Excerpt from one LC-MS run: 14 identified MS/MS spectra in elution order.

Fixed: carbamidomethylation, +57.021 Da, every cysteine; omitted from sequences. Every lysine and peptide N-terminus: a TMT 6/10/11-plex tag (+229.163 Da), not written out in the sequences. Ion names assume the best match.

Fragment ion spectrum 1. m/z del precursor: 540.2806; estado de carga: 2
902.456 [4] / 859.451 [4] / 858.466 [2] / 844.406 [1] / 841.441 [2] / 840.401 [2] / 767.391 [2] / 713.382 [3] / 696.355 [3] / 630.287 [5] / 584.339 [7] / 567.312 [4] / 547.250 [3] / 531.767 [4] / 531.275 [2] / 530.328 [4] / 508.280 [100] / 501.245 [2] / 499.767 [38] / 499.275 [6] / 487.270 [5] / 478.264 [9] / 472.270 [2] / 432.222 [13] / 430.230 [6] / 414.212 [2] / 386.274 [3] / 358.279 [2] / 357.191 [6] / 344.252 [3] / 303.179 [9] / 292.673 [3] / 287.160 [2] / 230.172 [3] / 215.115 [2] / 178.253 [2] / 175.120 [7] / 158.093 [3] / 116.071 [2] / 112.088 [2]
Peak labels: 175.120 = y1 +R; 303.179 = y3 +AG; 432.222 = y4 +E; 547.250 = y5 +D; 386.274 = b1 +R; 158.093 = y1-17; 215.115 = y2-17; 414.212 = y4-18; 630.287 = y6-64; 584.339 = b3-64; 713.382 = b4-64; 841.441 = b6-64; 358.279 = a1; 508.280 = precursor-64(2+); 531.275 = precursor-18(2+); 531.767 = precursor-17(2+); 112.088 = Imm-R-17; 230.172 = tag ion
Best candidate: RM(ox)DEAGR [99%]
Explained intensity: 61% | Bonds covered: 5 of 6 | Stretches of unproven order: A5-G6

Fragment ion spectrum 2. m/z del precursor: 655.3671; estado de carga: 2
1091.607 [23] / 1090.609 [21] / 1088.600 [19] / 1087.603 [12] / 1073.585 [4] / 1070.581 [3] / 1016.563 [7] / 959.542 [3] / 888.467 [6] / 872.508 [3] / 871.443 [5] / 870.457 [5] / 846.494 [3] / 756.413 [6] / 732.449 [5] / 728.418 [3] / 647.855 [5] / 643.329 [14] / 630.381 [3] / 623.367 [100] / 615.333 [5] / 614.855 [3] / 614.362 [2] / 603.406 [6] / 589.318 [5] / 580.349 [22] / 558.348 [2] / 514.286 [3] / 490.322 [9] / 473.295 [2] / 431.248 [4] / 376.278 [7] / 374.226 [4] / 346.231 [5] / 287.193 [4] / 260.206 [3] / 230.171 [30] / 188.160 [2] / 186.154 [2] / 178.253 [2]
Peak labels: 376.278 = y1 +K; 490.322 = y2 +N; 603.406 = y3 +I; 732.449 = y4 +E; 287.193 = b1 +G; 374.226 = b2 +S; 431.248 = b3 +G; 473.295 = y2-17; 872.508 = y6-64; 959.542 = y7-64; 514.286 = b4-64; 643.329 = b5-64; 756.413 = b6-64; 870.457 = b7-64; 346.231 = a2; 623.367 = precursor-64(2+); 230.171 = tag ion
Best candidate: GSGM(ox)EINK [90%]
Explained intensity: 57% | Bonds covered: 7 of 7 | Stretches of unproven order: none

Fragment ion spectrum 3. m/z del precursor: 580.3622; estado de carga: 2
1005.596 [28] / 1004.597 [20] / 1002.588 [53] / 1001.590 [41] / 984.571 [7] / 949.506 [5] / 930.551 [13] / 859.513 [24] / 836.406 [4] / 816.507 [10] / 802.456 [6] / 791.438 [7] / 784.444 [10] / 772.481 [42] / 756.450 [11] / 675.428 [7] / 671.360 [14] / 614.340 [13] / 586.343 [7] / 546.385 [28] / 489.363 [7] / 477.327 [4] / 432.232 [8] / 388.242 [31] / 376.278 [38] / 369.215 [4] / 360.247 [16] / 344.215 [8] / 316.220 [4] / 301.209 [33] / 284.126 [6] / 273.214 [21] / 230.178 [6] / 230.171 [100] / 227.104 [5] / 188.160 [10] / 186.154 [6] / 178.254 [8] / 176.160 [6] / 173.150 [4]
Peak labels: 376.278 = y1 +K; 489.363 = y2 +I; 546.385 = y3 +G; 675.428 = y4 +E; 772.481 = y5 +P; 859.513 = y6 +S; 301.209 = b1 +A; 388.242 = b2 +S; 614.340 = b4 +PE; 671.360 = b5 +G; 784.444 = b6 +I; 273.214 = a1; 360.247 = a2; 586.343 = a4; 756.450 = a6; 227.104 = internal-PE; 284.126 = internal-PEG; 230.171 = tag ion
Best candidate: ASPEGIK [99%]
Explained intensity: 61% | Bonds covered: 6 of 6 | Stretches of unproven order: none

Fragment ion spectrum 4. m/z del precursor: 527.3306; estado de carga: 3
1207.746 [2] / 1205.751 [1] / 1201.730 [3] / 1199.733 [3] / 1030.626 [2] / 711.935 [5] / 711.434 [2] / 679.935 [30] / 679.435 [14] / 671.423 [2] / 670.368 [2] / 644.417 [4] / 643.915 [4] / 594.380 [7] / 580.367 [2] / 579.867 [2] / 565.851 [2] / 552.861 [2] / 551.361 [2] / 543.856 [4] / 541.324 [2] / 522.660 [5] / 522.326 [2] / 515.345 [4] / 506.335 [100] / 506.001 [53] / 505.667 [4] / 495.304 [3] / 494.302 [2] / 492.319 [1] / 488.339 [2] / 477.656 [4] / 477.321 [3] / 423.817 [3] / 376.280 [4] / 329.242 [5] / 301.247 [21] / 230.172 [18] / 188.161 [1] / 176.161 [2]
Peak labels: 376.280 = y1 +K; 423.817 = y3(2+) +LK; 488.339 = y4(2+) +E; 552.861 = y5(2+) +E; 329.242 = b1 +V; 543.856 = y5-18(2+); 541.324 = b3-64; 670.368 = b4-64; 301.247 = a1; 506.001 = precursor-64(3+); 230.172 = tag ion
Best candidate: VM(ox)EELKK [90%]
Explained intensity: 35% | Bonds covered: 5 of 6 | Stretches of unproven order: L5-K6

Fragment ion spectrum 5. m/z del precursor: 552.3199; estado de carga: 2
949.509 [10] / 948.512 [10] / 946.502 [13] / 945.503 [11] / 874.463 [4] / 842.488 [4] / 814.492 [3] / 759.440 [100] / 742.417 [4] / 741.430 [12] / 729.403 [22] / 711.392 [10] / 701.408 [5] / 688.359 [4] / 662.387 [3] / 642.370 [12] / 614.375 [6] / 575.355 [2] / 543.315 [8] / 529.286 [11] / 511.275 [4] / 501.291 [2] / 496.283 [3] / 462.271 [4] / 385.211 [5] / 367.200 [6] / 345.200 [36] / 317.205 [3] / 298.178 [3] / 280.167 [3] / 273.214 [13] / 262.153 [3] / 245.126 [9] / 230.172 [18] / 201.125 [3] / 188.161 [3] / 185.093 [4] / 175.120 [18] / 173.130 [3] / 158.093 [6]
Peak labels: 175.120 = y1 +R; 262.153 = y2 +S; 462.271 = y4 +SI; 575.355 = y5 +L; 662.387 = y6 +S; 759.440 = y7 +P; 345.200 = b1 +D; 529.286 = b3 +PS; 642.370 = b4 +L; 729.403 = b5 +S; 842.488 = b6 +I; 158.093 = y1-17; 245.126 = y2-17; 741.430 = y7-18; 742.417 = y7-17; 511.275 = b3-18; 711.392 = b5-18; 317.205 = a1; 501.291 = a3; 614.375 = a4; 701.408 = a5; 814.492 = a6; 543.315 = precursor-18(2+); 173.130 = internal-SL-28; 185.093 = internal-PS; 201.125 = internal-SL; 280.167 = internal-PSL-18; 298.178 = internal-PSL; 385.211 = internal-PSLS; 230.172 = tag ion
Best candidate: DPSLSISR [99%]
Explained intensity: 81% | Bonds covered: 7 of 7 | Stretches of unproven order: none

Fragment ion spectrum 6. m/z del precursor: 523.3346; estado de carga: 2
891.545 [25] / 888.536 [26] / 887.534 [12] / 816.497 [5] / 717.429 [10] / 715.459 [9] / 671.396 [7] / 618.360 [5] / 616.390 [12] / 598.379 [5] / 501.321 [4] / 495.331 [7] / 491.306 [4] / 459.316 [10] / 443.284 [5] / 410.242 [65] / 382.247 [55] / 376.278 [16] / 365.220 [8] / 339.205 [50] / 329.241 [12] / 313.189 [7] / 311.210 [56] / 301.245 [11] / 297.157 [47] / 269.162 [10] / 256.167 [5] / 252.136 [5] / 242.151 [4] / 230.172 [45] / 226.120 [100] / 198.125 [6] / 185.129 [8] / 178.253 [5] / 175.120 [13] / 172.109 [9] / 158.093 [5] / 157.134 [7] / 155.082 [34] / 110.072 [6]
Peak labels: 175.120 = y1 +R; 618.360 = y6; 717.429 = y7 +V; 329.241 = b1 +V; 616.390 = b4 +VTS; 715.459 = b5 +V; 158.093 = y1-17; 598.379 = b4-18; 301.245 = a1; 230.172 = tag ion
Best candidate: VVTSVVGR [90%]
Explained intensity: 17% | Bonds covered: 5 of 7 | Stretches of unproven order: T3-S4, V6-G7

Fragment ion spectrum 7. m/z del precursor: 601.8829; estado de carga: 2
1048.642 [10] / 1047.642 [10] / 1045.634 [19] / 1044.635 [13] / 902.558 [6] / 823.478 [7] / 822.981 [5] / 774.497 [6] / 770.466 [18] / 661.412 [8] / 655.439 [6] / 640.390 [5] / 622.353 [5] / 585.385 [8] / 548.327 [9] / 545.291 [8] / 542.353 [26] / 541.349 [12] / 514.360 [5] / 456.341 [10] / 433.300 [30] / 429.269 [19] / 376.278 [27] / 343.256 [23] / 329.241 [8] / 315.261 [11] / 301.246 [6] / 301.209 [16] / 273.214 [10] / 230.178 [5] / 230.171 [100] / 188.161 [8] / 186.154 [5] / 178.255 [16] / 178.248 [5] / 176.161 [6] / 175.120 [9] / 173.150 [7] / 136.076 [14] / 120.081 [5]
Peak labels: 376.278 = y1 +K; 433.300 = y2 +G; 548.327 = y3 +D; 661.412 = y4 +L; 774.497 = y5 +L; 902.558 = y6 +Q; 301.209 = b1 +A; 429.269 = b2 +Q; 542.353 = b3 +L; 655.439 = b4 +L; 770.466 = b5 +D; 273.214 = a1; 514.360 = a3; 230.171 = tag ion
Best candidate: AQLLDGK [99%]
Explained intensity: 54% | Bonds covered: 6 of 6 | Stretches of unproven order: none

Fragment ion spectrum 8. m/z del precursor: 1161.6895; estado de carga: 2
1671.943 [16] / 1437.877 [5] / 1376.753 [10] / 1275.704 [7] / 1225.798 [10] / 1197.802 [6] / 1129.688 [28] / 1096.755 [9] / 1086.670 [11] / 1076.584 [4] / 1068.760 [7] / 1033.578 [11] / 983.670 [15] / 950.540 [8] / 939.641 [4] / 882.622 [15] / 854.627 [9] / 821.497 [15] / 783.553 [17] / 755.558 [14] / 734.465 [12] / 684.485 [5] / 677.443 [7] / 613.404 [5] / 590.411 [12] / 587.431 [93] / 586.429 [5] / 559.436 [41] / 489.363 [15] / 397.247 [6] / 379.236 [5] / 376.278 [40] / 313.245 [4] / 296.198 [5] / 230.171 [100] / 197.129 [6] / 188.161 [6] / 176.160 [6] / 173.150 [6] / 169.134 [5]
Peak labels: 376.278 = y1 +K; 489.363 = y2 +I; 590.411 = y3 +T; 677.443 = y4 +S; 734.465 = y5 +G; 821.497 = y6 +S; 950.540 = y7 +E; 587.431 = b1 +K; 684.485 = b2 +P; 783.553 = b3 +V; 882.622 = b4 +V; 983.670 = b5 +T; 1096.755 = b6 +I; 1225.798 = b7 +E; 613.404 = b7(2+); 1033.578 = y8-64; 1275.704 = y10-64; 1376.753 = y11-64; 1671.943 = y14-64; 1437.877 = b9-64; 559.436 = a1; 755.558 = a3; 854.627 = a4; 1068.760 = a6; 1197.802 = a7; 1129.688 = precursor-64(2+); 169.134 = internal-PV-28; 197.129 = internal-PV; 296.198 = internal-PVV; 397.247 = internal-PVVT; 230.171 = tag ion
Best candidate: KPVVTIEM(ox)ESGSTIK [99%]
Explained intensity: 92% | Bonds covered: 14 of 14 | Stretches of unproven order: none

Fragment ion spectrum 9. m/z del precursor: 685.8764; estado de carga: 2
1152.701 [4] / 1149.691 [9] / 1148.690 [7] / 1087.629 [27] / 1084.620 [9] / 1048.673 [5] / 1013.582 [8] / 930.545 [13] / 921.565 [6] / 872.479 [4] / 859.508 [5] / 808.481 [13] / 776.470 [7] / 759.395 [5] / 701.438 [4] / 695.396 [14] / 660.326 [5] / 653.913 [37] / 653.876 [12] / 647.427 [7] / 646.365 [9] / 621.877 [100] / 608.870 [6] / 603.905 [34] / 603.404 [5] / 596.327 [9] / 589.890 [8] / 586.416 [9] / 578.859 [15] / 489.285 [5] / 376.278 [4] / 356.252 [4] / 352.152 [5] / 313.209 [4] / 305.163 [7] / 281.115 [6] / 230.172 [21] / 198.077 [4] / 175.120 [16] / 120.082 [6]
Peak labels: 175.120 = y1 +R; 647.427 = y5; 776.470 = y6 +E; 305.163 = y2-17; 859.508 = y7-64; 930.545 = y8-64; 660.326 = b4-64; 759.395 = b5-64; 872.479 = b6-64; 653.876 = precursor-64(2+); 120.082 = Imm-F; 230.172 = tag ion
Best candidate: M(ox)AM(ox)EVLLFR [90%]
Explained intensity: 22% | Bonds covered: 3 of 8 | Stretches of unproven order: M1-M3, V5-F8

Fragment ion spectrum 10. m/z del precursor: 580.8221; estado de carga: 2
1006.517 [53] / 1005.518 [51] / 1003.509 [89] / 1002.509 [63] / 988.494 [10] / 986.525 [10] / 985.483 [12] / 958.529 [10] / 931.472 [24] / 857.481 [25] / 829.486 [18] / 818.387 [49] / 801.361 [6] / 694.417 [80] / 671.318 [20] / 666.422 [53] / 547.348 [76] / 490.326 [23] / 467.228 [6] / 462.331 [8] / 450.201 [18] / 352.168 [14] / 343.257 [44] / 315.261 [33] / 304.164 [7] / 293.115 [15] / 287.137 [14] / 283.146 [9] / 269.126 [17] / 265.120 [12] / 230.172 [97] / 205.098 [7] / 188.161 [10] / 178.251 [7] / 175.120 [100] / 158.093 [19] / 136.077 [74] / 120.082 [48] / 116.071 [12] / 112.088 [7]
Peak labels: 175.120 = y1 +R; 304.164 = y2 +E; 467.228 = y3 +Y; 671.318 = y5 +GF; 818.387 = y6 +F; 343.257 = b1 +L; 490.326 = b2 +F; 547.348 = b3 +G; 694.417 = b4 +F; 857.481 = b5 +Y; 986.525 = b6 +E; 158.093 = y1-17; 287.137 = y2-17; 450.201 = y3-17; 801.361 = y6-17; 315.261 = a1; 462.331 = a2; 666.422 = a4; 829.486 = a5; 958.529 = a6; 205.098 = internal-FG; 265.120 = internal-YE-28; 293.115 = internal-YE; 352.168 = internal-FGF; 112.088 = Imm-R-17; 120.082 = Imm-F; 136.077 = Imm-Y; 230.172 = tag ion
Best candidate: LFGFYER [99%]
Explained intensity: 71% | Bonds covered: 6 of 6 | Stretches of unproven order: none

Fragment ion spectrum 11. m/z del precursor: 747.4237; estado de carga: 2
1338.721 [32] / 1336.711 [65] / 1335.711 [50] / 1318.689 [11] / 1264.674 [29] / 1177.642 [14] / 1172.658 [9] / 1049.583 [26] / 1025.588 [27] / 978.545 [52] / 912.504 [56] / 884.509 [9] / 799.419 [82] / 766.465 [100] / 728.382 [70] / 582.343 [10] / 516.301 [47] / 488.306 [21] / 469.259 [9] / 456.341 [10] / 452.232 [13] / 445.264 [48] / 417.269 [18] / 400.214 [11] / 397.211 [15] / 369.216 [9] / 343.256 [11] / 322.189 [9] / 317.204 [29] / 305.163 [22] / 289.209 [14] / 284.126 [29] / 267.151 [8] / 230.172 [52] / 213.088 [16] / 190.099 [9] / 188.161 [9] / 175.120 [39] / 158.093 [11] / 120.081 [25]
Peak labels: 175.120 = y1 +R; 322.189 = y2 +F; 469.259 = y3 +F; 582.343 = y4 +L; 766.465 = y6 +AI; 978.545 = y8 +PD; 1049.583 = y9 +A; 1177.642 = y10 +Q; 317.204 = b1 +S; 445.264 = b2 +Q; 516.301 = b3 +A; 728.382 = b5 +PD; 799.419 = b6 +A; 912.504 = b7 +I; 1025.588 = b8 +L; 1172.658 = b9 +F; 158.093 = y1-17; 305.163 = y2-17; 452.232 = y3-17; 289.209 = a1; 417.269 = a2; 488.306 = a3; 884.509 = a7; 213.088 = internal-PD; 284.126 = internal-APD; 397.211 = internal-PDAI; 120.081 = Imm-F; 230.172 = tag ion
Best candidate: SQAPDAILFFR [99%]
Explained intensity: 78% | Bonds covered: 9 of 10 | Stretches of unproven order: P4-D5

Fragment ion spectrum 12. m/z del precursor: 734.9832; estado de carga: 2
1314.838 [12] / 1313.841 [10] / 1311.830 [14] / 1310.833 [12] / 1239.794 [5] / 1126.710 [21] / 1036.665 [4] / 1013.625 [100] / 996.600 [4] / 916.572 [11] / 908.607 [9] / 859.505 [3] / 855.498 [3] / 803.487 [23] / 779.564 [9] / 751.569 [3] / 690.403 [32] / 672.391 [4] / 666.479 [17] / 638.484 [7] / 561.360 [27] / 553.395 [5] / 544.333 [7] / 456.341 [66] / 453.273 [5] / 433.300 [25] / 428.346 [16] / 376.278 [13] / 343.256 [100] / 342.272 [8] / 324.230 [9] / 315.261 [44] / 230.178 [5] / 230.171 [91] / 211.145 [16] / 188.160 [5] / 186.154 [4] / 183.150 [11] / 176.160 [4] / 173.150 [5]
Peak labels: 376.278 = y1 +K; 433.300 = y2 +G; 561.360 = y3 +Q; 690.403 = y4 +E; 803.487 = y5 +I; 916.572 = y6 +L; 1013.625 = y7 +P; 1126.710 = y8 +L; 343.256 = b1 +L; 456.341 = b2 +L; 553.395 = b3 +P; 666.479 = b4 +L; 779.564 = b5 +I; 908.607 = b6 +E; 1036.665 = b7 +Q; 544.333 = y3-17; 672.391 = y4-18; 996.600 = y7-17; 315.261 = a1; 428.346 = a2; 638.484 = a4; 751.569 = a5; 183.150 = internal-LP-28; 211.145 = internal-LP; 324.230 = internal-LPL; 453.273 = internal-PLIE; 230.171 = tag ion
Best candidate: LLPLIEQGK [99%]
Explained intensity: 88% | Bonds covered: 8 of 8 | Stretches of unproven order: none

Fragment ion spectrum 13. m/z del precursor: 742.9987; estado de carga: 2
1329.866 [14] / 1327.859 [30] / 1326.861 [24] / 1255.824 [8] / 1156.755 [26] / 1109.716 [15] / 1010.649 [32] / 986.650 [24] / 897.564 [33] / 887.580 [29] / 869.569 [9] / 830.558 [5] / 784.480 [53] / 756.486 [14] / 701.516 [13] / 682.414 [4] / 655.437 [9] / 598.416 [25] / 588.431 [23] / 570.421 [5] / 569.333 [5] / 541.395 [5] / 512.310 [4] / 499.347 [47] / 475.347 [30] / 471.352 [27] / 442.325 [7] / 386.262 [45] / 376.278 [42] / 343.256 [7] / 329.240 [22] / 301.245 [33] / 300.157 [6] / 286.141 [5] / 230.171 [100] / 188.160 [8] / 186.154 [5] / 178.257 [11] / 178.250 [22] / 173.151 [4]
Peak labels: 376.278 = y1 +K; 475.347 = y2 +V; 588.431 = y3 +L; 701.516 = y4 +I; 830.558 = y5 +E; 887.580 = y6 +G; 986.650 = y7 +V; 1156.755 = y9 +GI; 329.240 = b1 +V; 386.262 = b2 +G; 499.347 = b3 +I; 598.416 = b4 +V; 655.437 = b5 +G; 784.480 = b6 +E; 897.564 = b7 +I; 1010.649 = b8 +L; 1109.716 = b9 +V; 570.421 = y3-18; 869.569 = y6-18; 301.245 = a1; 471.352 = a3; 756.486 = a6; 286.141 = internal-VGE; 300.157 = internal-GEI; 230.171 = tag ion
Best candidate: VGIVGEILVK [99%]
Explained intensity: 81% | Bonds covered: 9 of 9 | Stretches of unproven order: none

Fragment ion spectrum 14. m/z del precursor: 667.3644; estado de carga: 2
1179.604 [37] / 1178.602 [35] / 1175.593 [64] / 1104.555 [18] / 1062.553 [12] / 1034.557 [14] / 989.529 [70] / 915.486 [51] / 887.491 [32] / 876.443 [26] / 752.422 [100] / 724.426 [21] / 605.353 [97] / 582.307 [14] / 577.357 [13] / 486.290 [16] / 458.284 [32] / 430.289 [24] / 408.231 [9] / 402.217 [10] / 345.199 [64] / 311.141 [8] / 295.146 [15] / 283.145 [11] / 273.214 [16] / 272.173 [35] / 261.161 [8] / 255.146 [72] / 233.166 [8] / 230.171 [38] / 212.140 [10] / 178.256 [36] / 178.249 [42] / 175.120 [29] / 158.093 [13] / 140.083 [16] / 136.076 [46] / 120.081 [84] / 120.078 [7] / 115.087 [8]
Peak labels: 175.120 = y1 +R; 272.173 = y2 +P; 582.307 = y4 +YF; 876.443 = y6 +FF; 989.529 = y7 +L; 345.199 = b1 +D; 458.284 = b2 +L; 605.353 = b3 +F; 752.422 = b4 +F; 915.486 = b5 +Y; 1062.553 = b6 +F; 158.093 = y1-17; 255.146 = y2-17; 402.217 = y3-17; 283.145 = y4-17(2+); 430.289 = a2; 577.357 = a3; 724.426 = a4; 887.491 = a5; 1034.557 = a6; 233.166 = internal-LF-28; 261.161 = internal-LF; 295.146 = internal-FF; 311.141 = internal-FY; 408.231 = internal-LFF; 120.081 = Imm-F; 136.076 = Imm-Y; 230.171 = tag ion
Best candidate: DLFFYFPR [99%]
Explained intensity: 76% | Bonds covered: 7 of 7 | Stretches of unproven order: none

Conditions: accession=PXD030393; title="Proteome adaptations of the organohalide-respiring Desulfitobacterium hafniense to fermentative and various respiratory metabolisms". Sample species: Desulfitobacterium hafniense DCB-2. Recorded for this sample: strain: DCB-2; material: cells; extract: OFF-Gel peptide fraction; fraction: 07. Enzyme used for proteolysis: trypsin. Precursors were fragmented using HCD; instrument: Orbitrap Fusion Lumos.